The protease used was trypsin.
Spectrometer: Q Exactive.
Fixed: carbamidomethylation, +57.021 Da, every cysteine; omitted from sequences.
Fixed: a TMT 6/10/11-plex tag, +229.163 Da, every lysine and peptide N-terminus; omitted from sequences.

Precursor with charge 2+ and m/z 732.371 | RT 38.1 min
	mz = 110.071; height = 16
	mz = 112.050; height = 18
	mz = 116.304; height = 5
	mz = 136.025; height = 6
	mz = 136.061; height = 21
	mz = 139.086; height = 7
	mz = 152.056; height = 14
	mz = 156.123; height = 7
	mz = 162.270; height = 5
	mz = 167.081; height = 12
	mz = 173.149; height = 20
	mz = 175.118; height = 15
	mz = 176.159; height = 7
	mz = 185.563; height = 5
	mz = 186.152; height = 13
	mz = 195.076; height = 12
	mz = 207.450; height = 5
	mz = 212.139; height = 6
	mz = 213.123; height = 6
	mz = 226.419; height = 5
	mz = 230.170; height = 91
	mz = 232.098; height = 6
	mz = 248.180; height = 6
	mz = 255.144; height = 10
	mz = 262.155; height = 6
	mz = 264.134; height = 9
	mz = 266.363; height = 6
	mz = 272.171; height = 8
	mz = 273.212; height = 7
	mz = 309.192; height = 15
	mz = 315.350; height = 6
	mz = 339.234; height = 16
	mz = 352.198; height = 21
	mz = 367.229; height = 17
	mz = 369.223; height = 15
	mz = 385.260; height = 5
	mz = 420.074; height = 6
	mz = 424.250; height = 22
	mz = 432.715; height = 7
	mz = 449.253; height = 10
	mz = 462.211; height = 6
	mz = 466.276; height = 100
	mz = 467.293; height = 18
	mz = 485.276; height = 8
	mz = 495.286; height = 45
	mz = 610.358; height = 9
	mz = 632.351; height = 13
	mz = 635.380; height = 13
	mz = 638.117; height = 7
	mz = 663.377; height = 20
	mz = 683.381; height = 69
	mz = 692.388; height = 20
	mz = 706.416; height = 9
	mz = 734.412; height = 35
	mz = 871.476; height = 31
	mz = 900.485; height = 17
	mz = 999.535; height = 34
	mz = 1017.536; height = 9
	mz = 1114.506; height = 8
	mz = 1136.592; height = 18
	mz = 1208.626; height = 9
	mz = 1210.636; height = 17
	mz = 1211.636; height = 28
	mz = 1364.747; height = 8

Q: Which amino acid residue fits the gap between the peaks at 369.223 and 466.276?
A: Gap of 97.053 observed, consistent with residue mass 97.053 for proline (P).

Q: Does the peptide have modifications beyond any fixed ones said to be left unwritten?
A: Yes, it is modified: phosphorylation on S8.

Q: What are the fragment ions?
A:
m/z 110.071: H immonium
m/z 175.118: y1
m/z 230.170: intact tag
m/z 255.144: y2-NH3
m/z 272.171: y2
m/z 339.234: a1
m/z 352.198: y3-NH3
m/z 367.229: b1
m/z 369.223: y3
m/z 424.250: b2
m/z 449.253: y4-NH3
m/z 466.276: y4
m/z 467.293: a3
m/z 495.286: b3
m/z 632.351: y6-H3PO4
m/z 635.380: a5
m/z 663.377: b5
m/z 683.381: prec-H3PO4^2
m/z 706.416: a6
m/z 734.412: b6
m/z 871.476: y9-H3PO4
m/z 900.485: b8-H3PO4
m/z 999.535: y11-H3PO4

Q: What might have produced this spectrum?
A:
#1 HGAPAAPS[Phospho]PPPR (confidence 99%)

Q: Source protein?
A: TBC1 domain family member 10B (TBC1D10B, Q4KMP7), residues 15 to 26.

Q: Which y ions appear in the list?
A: y1, y2, y3 and y4.

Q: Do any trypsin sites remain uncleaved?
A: None were missed.

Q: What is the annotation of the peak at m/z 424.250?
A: m/z 424.250 = b2; the first 2 residues (HG), charge 1+.